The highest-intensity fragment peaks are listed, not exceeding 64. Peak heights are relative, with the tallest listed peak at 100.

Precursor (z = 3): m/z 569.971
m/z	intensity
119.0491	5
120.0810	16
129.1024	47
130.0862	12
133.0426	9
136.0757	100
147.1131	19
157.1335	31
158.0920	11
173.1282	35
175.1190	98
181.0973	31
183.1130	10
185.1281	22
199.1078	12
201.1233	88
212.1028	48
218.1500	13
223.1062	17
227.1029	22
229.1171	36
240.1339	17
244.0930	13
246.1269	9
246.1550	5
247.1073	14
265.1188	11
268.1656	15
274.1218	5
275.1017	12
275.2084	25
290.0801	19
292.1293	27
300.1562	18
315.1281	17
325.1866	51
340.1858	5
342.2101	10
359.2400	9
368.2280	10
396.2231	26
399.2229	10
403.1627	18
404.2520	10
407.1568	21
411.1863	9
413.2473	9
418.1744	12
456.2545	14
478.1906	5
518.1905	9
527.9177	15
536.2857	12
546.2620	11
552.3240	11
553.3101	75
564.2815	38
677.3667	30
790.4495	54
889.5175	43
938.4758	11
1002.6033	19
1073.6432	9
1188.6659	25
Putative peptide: VEYQDALVLLC(cam)EKK (prob. 99%)
Theoretical neutral mass: 1706.8913 Da | Share of listed intensity explained: 45% | Bond coverage: 11 of 13 | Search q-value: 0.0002 | Protein match: Heat shock protein 60 (DPMN_062056, A0A9D4HIY9) | Residues: 242-255 | Protein's organism: Dreissena polymorpha | Observed mass: 1706.891 Da | Stretches of unproven order: V1-E2, Y3-Q4
Fragment matches:
- 129.1024: y1-H2O
- 130.0862: y1-NH3
- 133.0426: immonium C(cam)
- 136.0757: immonium Y
- 147.1131: y1
- 201.1233: a2
- 229.1171: b2
- 275.2084: y2
- 300.1562: internal DAL
- 315.1281: internal QDA
- 399.2229: internal DALV
- 403.1627: internal LC(cam)E
- 404.2520: y3
- 407.1568: internal YQD
- 418.1744: internal C(cam)EK
- 478.1906: internal YQDA
- 564.2815: y4
- 677.3667: y5
- 790.4495: y6
- 889.5175: y7
- 1002.6033: y8
- 1073.6432: y9
- 1188.6659: y10

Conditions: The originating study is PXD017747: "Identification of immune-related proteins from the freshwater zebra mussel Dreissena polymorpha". This one is from Dreissena polymorpha. Digestion of the proteins employed trypsin. Data acquired on Q Exactive HF.